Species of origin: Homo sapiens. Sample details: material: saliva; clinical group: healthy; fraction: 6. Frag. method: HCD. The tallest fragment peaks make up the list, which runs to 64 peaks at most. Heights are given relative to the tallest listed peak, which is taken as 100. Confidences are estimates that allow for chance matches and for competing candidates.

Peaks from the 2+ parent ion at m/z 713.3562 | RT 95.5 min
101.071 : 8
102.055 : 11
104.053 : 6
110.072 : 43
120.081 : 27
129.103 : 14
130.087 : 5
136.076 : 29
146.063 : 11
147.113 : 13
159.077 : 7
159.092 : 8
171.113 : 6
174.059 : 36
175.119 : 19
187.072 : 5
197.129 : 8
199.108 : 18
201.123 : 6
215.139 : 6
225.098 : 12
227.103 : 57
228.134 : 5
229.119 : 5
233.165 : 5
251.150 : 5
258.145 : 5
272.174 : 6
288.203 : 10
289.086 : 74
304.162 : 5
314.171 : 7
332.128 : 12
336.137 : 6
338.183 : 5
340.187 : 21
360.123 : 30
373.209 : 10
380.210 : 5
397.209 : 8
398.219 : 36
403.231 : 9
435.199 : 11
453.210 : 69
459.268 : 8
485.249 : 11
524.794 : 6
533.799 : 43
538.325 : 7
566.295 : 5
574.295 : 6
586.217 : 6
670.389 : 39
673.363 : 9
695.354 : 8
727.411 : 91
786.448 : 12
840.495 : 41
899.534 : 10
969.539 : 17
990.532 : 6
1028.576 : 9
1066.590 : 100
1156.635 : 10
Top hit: (ac)-MDAPELGPGLVER
Confidence: almost certain, 99%
Calculated monoisotopic mass: 1424.6970 Da | Precursor mass error: +0.6 ppm | Intensity explained: 60% | Cleavages seen: 10 of 12 | Source protein: RING finger protein 39 (RNF39, Q9H2S5) | Location: 69-81 | Taxon: Homo sapiens | Precursor neutral mass: 1424.698 Da | Residues whose order the peaks leave open: P8-L10
Peak identities: {"y1": 175.119, "y2": 304.162, "y3": 403.231, "y6": 670.389, "y7": 727.411, "y8": 840.495, "y9": 969.539, "y10": 1066.590, "y10^2": 533.799, "b1": 174.059, "b2": 289.086, "b3": 360.123, "b5": 586.217, "y10-18^2": 524.794, "a1": 146.063, "a3": 332.128, "int(DA-28)": 159.077, "int(LG)": 171.113, "int(DA)": 187.072, "int(PE-28)": 199.108, "int(VE-28)": 201.123, "int(PE)": 227.103, "int(VE)": 229.119, "int(PEL)": 340.187, "int(PELG)": 397.209, "immonium E": 102.055, "immonium M": 104.053}